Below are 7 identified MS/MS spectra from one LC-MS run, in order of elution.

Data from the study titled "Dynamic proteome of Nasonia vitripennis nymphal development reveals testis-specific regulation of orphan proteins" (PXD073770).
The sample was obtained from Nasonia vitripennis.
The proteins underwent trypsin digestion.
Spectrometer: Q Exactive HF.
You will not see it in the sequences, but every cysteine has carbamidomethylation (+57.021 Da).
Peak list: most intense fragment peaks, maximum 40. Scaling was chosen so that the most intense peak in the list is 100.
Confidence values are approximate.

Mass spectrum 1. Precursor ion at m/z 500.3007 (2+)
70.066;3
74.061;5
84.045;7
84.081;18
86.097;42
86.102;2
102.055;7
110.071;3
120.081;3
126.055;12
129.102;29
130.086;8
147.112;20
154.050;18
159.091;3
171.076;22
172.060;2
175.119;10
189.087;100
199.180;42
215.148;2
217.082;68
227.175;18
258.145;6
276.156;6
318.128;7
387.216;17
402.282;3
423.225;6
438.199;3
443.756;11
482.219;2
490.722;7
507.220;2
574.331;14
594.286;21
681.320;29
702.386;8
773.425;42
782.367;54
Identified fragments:
ion	m/z
y(1)	175.119
y(3)	402.282
y(5)	574.331
y(6)	702.386
y(7)	773.425
y(7)++	387.216
y(8)++	443.756
b(2)	227.175
a(2)	199.180
imm Q-NH3	84.045
imm K-NH3	84.081
imm L/I	86.097
Suggested sequence: IIAQGDKVR
Confidence in the match: 99%
Lower-ranked matches: n/a
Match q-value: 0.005; Residues the ladder does not order: G5-D6, K7-V8
Likely co-fragmented peptide: SETSGNFEK (2+, m/z 499.72): y(1) 147.112, b(2) 217.082, y(2) 276.156, b(3) 318.128, y(3) 423.225, y(5) 594.286, y(6) 681.320, y(7) 782.367

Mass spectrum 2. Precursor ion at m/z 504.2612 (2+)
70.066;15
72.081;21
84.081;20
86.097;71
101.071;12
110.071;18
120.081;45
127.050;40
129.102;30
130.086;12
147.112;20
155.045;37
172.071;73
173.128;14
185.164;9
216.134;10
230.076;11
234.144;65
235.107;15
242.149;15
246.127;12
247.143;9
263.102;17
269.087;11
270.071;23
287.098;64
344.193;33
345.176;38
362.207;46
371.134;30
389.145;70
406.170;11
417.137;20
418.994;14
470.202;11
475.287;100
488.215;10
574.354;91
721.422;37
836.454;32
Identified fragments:
ion	m/z
y(1)	147.112
y(2)	234.144
y(3)	362.207
y(4)	475.287
y(5)	574.354
y(6)	721.422
y(7)	836.454
b(2)	172.071
b(3)	287.098
y(1)-H2O	129.102
y(1)-NH3	130.086
y(2)-H2O	216.134
y(3)-H2O	344.193
y(3)-NH3	345.176
b(2)-NH3	155.045
b(3)-H2O	269.087
b(3)-NH3	270.071
b(4)-NH3	417.137
int ND	230.076
int DF-CO	235.107
int IQ	242.149
int FV	247.143
int DF	263.102
imm V	72.081
imm K-NH3	84.081
imm L/I	86.097
imm Q	101.071
imm F	120.081
Suggested sequence: GNDFVIQSK
Confidence in the match: 99%
Lower-ranked matches: n/a
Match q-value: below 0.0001; Residues the ladder does not order: G1-N2

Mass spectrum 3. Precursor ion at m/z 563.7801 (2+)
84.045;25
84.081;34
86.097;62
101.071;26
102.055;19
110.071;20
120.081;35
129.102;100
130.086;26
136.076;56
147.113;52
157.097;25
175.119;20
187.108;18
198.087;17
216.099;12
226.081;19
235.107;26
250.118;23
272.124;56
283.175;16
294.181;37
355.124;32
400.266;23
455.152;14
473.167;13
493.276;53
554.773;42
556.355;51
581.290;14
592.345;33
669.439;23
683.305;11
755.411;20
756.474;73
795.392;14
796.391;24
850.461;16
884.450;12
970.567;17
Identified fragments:
ion	m/z
y(1)	147.113
y(2)	294.181
y(4)	493.276
y(5)	592.345
y(6)	755.411
y(7)	884.450
y(1)-H2O	129.102
y(1)-NH3	130.086
b(2)-NH3	226.081
b(3)-NH3	355.124
a(1)	101.071
prec-H2O++	554.773
imm E-H2O	84.045
imm K-NH3	84.081
imm E	102.055
imm F	120.081
imm Y	136.076
Suggested sequence: QNEYVAQFK
Confidence in the match: 99%
Lower-ranked matches: n/a
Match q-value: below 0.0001; Residues the ladder does not order: Q1-N2, A6-Q7
Likely co-fragmented peptide: GVDVSLGVPKR (2+, m/z 563.83): b(2) 157.097, y(1) 175.119, b(3) 272.124, y(3) 400.266, y(5) 556.355, y(6) 669.439, y(7) 756.474, y(9) 970.567

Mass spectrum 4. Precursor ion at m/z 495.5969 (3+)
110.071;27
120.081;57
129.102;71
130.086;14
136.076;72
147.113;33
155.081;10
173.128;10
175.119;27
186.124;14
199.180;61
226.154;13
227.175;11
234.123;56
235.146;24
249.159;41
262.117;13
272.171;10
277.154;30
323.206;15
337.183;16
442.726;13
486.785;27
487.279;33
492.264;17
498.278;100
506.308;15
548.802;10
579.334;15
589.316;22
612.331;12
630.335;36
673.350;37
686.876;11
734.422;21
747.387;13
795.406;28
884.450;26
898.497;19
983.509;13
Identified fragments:
ion	m/z
y(1)	147.113
y(6)	673.350
y(8)	898.497
y(9)++	498.278
y(11)++	612.331
b(2)	262.117
y(1)-H2O	129.102
y(1)-NH3	130.086
b(7)-NH3	795.406
a(2)	234.123
int PPK	323.206
imm F	120.081
Suggested sequence: NFLDPPKPVESNK
Confidence in the match: 90%
Lower-ranked matches: n/a
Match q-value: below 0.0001; Residues the ladder does not order: N1-F2, L3-D4, P6-K7, P8-N12

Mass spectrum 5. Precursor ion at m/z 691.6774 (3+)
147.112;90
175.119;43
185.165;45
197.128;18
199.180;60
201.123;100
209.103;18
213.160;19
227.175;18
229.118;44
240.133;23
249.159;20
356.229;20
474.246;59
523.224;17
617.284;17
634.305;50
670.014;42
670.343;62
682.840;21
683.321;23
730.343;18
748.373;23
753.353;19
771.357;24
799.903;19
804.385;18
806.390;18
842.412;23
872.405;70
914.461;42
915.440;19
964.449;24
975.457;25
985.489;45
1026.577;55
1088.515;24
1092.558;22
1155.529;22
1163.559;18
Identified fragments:
ion	m/z
y(1)	147.112
y(6)	634.305
y(7)	771.357
y(8)	872.405
y(9)	985.489
b(2)	229.118
b(8)	975.457
b(9)	1088.515
b(14)++	806.390
y(6)-NH3	617.284
y(7)-H2O	753.353
a(2)	201.123
prec-CH4SO+++	670.343
int VL-CO	185.165
int LL-CO	199.180
int VL	213.160
int LL	227.175
Suggested sequence: DLEKDQM[Oxidation]VLLTHGDSIDK
Confidence in the match: 90%
Lower-ranked matches: n/a
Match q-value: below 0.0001; Residues the ladder does not order: D1-L2, E3-V8, G13-D14, S15-D17

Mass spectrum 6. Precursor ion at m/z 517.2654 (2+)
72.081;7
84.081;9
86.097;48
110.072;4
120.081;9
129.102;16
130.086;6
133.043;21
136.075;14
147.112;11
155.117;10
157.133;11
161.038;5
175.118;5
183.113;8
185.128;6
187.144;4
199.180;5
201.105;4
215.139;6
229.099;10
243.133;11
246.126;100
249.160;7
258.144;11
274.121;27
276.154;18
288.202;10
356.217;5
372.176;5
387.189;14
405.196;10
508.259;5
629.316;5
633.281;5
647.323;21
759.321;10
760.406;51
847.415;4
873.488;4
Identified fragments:
ion	m/z
y(1)	147.112
y(2)	276.154
y(3)	405.196
y(5)	647.323
y(6)	760.406
y(7)	873.488
b(2)	274.121
y(1)-H2O	129.102
y(1)-NH3	130.086
y(2)-H2O	258.144
y(3)-H2O	387.189
y(5)-H2O	629.316
a(1)	133.043
a(2)	246.126
prec-H2O++	508.259
int LE-CO	215.139
int LE	243.133
int LLE	356.217
int EIE	372.176
imm K-NH3	84.081
imm L/I	86.097
Suggested sequence: CLLEIEEK
Confidence in the match: 99%
Lower-ranked matches: n/a
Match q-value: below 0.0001; Residues the ladder does not order: E4-I5

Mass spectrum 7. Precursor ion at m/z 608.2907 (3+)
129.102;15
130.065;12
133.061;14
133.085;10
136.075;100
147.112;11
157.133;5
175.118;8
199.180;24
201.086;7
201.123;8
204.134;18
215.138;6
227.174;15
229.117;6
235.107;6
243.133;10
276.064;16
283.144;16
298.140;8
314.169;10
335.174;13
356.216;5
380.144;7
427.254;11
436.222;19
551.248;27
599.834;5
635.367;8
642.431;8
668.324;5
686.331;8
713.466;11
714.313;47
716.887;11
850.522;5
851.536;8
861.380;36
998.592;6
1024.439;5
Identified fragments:
ion	m/z
y(1)	147.112
y(2)	204.134
y(3)	335.174
y(4)	436.222
y(5)	551.248
y(6)	714.313
y(7)	861.380
y(8)	1024.439
b(2)	227.174
b(3)	356.216
b(4)	427.254
y(1)-H2O	129.102
a(2)	199.180
int EA	201.086
int ID-CO	201.123
int LE-CO	215.138
int ID	229.117
int LE	243.133
int LEA	314.169
int YDT	380.144
imm Y	136.075
Suggested sequence: ILEAIDSGYFYDTMGK
Confidence in the match: 99%
Lower-ranked matches: n/a
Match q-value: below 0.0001; Residues the ladder does not order: I5-G8